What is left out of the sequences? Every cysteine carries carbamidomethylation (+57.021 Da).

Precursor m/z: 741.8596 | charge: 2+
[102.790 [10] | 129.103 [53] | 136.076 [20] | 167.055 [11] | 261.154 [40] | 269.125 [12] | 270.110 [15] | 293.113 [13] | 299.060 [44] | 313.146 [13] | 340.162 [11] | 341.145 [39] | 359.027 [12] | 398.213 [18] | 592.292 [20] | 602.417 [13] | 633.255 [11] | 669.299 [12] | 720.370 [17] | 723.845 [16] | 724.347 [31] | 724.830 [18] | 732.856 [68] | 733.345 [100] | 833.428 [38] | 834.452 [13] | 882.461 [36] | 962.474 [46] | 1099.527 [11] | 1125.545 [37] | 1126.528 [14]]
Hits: {"QGTAYELQGHHNK": "99%"}
Formula: C63H95N21O21 | Calculated mass: 1481.7011 Da | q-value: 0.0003 | Protein match: FYVE-type domain-containing protein (A0A7M7QTY2) | Protein's organism: Nasonia vitripennis | Order not shown by the fragments: Q1-A4, L7-Q8, G9-H10, N12-K13
Annotated peaks: y2 = 261.154, y3 = 398.213, y5 = 592.292, y7 = 833.428, y8 = 962.474, y9 = 1125.545, y1-H2O = 129.103, b3-H2O = 269.125, b3-NH3 = 270.110, b4-H2O = 340.162, b4-NH3 = 341.145, b6-NH3 = 633.255, precursor-H2O²⁺ = 732.856, precursor-NH3²⁺ = 733.345, int. YE = 293.113, Y immonium = 136.076

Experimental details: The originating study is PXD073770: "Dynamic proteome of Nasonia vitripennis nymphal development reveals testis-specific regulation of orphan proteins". Organism(s): Nasonia vitripennis. The sample was digested using trypsin. Measured on Q Exactive HF.